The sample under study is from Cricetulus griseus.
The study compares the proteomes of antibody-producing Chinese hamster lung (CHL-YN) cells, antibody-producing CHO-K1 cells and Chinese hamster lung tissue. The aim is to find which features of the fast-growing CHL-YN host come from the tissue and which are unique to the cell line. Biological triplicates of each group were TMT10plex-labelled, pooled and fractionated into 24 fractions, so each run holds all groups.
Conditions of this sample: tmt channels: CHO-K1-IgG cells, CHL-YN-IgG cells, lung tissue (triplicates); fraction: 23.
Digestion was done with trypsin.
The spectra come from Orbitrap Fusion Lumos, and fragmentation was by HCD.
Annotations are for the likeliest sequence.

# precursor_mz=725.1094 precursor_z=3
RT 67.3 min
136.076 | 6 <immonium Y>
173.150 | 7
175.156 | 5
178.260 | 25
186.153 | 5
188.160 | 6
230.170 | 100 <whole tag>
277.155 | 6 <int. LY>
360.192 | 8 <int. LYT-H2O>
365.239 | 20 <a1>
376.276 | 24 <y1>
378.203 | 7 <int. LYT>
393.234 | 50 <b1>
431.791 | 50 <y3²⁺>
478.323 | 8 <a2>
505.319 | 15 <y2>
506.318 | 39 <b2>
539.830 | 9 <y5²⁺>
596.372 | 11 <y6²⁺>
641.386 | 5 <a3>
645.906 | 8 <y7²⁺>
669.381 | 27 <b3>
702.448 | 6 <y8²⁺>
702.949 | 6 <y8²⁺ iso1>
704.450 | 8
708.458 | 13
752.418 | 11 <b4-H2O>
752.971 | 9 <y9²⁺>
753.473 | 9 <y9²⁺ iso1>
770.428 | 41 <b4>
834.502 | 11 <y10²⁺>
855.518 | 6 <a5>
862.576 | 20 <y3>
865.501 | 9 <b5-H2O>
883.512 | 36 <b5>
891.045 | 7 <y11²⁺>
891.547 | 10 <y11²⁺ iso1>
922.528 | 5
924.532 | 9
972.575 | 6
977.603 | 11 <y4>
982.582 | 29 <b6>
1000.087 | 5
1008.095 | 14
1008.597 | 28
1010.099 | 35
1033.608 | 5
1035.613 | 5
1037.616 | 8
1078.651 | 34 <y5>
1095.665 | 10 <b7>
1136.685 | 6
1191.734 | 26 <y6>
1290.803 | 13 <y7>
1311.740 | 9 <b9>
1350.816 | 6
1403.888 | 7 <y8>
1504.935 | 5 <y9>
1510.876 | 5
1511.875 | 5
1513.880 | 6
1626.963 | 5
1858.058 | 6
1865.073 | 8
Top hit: [TMT6plex]-YLYTLVITDK[TMT6plex]EK[TMT6plex] (0.99)
Modifications: a TMT 6/10/11-plex tag on the N-terminus, a TMT 6/10/11-plex tag on K10 and a TMT 6/10/11-plex tag on K12; Intensity explained: 75%; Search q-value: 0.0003; Neutral mass: 2172.306 Da